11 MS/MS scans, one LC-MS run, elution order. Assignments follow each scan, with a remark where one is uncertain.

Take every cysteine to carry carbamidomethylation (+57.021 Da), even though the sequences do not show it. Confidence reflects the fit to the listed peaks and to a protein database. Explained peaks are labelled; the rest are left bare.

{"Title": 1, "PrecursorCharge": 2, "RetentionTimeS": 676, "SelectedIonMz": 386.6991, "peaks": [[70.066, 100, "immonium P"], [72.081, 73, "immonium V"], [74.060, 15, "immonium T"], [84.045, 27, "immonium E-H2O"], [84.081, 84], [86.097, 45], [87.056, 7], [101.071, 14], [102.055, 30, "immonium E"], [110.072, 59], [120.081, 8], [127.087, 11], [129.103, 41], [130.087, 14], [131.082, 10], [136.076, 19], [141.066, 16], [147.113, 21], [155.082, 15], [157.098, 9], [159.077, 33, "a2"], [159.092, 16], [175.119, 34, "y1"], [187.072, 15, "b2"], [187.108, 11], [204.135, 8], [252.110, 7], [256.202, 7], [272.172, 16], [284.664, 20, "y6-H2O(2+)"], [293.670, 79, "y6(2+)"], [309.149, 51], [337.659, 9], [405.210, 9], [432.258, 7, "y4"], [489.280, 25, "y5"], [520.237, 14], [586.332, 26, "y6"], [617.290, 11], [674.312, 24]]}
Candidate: GEPGTVGR
Assignment confidence: 0.60
Alternative assignments: other - 0.40
Neutral mass: 771.384 Da

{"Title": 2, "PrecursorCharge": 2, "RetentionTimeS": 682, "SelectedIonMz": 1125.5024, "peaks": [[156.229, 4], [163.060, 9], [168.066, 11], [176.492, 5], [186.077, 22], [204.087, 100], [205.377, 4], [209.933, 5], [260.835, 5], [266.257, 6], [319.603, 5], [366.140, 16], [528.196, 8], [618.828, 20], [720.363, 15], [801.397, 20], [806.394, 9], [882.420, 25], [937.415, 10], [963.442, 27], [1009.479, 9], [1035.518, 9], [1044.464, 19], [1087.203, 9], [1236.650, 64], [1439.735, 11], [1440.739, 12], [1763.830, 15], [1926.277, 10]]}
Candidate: not identified
Neutral mass: 2248.990 Da

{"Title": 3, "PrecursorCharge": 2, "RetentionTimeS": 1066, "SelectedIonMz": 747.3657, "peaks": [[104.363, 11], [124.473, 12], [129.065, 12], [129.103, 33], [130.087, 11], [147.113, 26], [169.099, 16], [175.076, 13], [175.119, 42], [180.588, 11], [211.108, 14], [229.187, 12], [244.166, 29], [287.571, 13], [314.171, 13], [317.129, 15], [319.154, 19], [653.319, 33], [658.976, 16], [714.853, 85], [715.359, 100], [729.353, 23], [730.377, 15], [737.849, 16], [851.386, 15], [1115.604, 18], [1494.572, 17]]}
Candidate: no reliable match
Neutral mass: 1492.717 Da

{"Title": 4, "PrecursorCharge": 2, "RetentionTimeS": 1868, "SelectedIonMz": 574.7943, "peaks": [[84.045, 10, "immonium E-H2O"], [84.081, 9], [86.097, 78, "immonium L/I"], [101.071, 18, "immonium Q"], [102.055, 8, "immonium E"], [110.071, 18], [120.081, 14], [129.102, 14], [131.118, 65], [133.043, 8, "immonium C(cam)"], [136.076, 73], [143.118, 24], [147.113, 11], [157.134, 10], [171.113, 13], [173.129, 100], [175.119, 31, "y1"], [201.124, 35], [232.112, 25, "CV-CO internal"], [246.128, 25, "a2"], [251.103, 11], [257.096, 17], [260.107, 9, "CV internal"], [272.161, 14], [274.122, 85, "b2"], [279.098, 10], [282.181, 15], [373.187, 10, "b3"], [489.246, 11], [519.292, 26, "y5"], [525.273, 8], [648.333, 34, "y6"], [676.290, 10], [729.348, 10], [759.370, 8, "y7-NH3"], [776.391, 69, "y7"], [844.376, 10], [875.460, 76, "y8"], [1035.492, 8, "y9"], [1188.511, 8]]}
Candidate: LCVQESASVR
Assignment confidence: 0.99
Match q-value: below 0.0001
Neutral mass: 1147.574 Da

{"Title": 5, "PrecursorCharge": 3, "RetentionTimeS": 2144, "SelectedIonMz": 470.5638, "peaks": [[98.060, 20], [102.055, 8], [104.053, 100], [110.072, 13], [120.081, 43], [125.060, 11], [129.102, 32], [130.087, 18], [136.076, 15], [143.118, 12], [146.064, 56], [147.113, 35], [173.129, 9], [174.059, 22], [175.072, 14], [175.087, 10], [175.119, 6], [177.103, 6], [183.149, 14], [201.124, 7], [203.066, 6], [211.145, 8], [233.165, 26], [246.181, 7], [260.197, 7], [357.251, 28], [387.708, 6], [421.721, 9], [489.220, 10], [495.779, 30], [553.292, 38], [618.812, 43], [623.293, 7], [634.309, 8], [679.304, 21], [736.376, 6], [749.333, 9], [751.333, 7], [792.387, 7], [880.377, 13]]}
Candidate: none found
Neutral mass: 1408.670 Da

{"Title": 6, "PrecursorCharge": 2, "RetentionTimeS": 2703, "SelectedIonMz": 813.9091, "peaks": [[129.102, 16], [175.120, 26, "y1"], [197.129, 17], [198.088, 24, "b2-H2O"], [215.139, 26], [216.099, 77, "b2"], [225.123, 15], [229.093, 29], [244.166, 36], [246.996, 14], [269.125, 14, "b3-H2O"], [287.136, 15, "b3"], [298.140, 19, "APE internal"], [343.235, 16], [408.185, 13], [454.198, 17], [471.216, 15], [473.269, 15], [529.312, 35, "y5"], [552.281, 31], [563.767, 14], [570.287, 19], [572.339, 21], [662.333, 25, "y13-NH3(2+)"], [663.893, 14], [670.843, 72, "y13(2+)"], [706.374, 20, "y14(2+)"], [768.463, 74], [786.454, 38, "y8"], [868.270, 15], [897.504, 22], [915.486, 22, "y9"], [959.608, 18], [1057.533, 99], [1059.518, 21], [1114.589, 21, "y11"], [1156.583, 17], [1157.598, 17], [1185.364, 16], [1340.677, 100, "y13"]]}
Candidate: NTAPEAQESGLPSGLR
Assignment confidence: 0.90
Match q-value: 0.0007
Neutral mass: 1625.804 Da

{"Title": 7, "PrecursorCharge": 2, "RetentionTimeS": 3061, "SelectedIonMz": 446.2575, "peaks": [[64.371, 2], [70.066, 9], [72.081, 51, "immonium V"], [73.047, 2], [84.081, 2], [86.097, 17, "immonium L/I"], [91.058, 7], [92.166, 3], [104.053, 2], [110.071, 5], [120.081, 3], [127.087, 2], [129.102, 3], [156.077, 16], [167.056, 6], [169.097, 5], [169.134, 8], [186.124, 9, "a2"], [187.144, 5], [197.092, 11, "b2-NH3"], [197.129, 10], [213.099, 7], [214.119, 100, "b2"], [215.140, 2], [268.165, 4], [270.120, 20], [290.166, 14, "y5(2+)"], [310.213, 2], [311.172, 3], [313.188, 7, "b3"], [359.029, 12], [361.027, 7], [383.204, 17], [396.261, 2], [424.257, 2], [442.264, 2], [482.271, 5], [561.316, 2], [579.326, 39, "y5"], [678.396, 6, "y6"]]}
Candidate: VNVAGIYR
Assignment confidence: 0.70
Alternative assignments: other - 0.30
Neutral mass: 890.500 Da

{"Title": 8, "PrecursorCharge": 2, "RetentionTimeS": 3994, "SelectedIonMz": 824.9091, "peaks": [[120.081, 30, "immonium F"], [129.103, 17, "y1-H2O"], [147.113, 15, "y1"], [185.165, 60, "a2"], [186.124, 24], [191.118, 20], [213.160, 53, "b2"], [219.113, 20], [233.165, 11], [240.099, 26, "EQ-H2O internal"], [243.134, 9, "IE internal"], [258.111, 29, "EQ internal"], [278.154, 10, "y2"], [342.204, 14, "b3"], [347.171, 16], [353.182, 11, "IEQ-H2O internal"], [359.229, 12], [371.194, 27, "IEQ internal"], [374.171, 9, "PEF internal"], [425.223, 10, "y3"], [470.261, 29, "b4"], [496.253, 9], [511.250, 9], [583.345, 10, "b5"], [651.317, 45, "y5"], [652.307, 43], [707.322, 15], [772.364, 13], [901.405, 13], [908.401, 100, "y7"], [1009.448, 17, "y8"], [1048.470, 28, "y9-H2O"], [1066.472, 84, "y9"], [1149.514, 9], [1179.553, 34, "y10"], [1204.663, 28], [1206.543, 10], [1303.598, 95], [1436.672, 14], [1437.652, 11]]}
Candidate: VIEQLGTPCPEFMK
Assignment confidence: 0.99
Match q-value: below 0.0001
Neutral mass: 1647.804 Da
Likely also present: FAQPGTFEFEYASR (2+), giving 219.113 (b2); 347.171 (b3); 496.253 (y4); 772.364 (y6); 901.405 (y7); 1206.543 (y10); 1303.598 (y11)

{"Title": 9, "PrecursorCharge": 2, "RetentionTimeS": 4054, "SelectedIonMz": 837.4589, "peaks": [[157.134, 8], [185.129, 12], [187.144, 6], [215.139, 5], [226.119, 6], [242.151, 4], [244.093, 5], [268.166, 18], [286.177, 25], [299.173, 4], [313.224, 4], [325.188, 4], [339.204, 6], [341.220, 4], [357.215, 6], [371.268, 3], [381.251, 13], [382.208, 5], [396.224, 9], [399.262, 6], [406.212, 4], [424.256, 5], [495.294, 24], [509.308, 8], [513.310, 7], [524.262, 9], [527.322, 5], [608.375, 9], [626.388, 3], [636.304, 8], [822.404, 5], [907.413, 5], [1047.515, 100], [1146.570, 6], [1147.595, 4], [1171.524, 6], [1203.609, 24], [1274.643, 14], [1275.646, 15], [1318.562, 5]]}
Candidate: no peptide assigned
Neutral mass: 1672.903 Da

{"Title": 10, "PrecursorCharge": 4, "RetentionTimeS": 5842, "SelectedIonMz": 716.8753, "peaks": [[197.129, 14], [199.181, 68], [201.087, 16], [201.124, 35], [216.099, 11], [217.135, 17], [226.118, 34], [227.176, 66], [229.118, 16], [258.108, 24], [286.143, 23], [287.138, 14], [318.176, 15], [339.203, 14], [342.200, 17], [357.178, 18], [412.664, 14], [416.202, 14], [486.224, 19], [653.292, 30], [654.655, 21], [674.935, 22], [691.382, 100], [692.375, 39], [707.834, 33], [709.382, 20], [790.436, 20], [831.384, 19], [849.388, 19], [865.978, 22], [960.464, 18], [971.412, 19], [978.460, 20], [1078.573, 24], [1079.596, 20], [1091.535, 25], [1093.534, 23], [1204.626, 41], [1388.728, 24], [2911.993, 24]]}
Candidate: no reliable match
Neutral mass: 2863.472 Da

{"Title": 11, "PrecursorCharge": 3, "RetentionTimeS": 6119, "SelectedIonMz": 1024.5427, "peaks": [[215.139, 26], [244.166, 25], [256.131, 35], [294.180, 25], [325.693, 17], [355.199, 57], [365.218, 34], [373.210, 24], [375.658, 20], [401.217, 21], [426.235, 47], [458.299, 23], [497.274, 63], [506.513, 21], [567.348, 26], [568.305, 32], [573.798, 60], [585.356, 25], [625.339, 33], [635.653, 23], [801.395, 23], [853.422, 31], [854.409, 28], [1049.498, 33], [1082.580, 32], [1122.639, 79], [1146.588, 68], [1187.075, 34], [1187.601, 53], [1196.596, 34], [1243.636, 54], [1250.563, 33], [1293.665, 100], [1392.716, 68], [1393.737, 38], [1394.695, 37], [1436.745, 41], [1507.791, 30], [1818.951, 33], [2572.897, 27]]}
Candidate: no peptide assigned
Neutral mass: 3070.606 Da

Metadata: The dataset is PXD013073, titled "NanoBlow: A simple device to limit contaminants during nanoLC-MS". Derived from Mus musculus. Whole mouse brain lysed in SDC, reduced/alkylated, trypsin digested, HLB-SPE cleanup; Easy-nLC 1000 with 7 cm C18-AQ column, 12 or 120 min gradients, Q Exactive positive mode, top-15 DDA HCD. The sample: material: brain tryptic digest; dose: 100 ng peptide injected. Digestion: trypsin. Fragment spectra were generated by HCD and measured on Q Exactive.